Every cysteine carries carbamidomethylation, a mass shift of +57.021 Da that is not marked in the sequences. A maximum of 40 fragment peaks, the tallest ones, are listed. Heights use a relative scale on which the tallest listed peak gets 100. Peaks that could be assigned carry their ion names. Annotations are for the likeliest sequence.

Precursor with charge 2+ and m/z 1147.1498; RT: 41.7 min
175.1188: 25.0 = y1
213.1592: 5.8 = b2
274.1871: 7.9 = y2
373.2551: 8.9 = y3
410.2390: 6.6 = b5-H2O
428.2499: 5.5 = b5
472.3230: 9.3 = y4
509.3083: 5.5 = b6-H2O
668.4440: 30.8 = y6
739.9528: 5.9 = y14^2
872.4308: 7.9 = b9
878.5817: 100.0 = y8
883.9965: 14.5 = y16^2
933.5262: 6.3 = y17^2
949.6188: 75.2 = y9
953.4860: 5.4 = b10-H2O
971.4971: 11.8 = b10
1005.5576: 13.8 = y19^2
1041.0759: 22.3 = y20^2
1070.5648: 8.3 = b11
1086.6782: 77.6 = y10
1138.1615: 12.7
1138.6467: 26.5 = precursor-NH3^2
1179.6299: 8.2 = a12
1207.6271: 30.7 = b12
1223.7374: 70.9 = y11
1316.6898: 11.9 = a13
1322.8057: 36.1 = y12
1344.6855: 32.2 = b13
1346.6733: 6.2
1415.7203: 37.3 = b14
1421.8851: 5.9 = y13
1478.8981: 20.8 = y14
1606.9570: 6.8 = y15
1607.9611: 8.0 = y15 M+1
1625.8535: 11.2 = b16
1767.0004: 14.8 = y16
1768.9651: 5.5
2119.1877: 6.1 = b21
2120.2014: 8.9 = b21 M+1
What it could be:
#1 LVAGSVCQGVVHHAPLPVVVVR, 0.99
Elemental formula: C103H173N31O26S; Theoretical neutral mass: 2292.2889 Da; Bond coverage: 17 of 21; Source protein: Stress-inducible protein putative adenine nucleotide-binding domain (FRAAL4243, Q0RHY8); Position in protein: 115-136; Taxon: Frankia alni

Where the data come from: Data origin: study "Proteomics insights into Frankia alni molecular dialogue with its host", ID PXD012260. Sampled organism(s): Frankia alni ACN14a. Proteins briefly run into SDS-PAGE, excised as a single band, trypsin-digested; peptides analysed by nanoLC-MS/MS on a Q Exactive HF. Conditions of this sample: strain: ACN14a. Enzymatic digestion was performed using trypsin.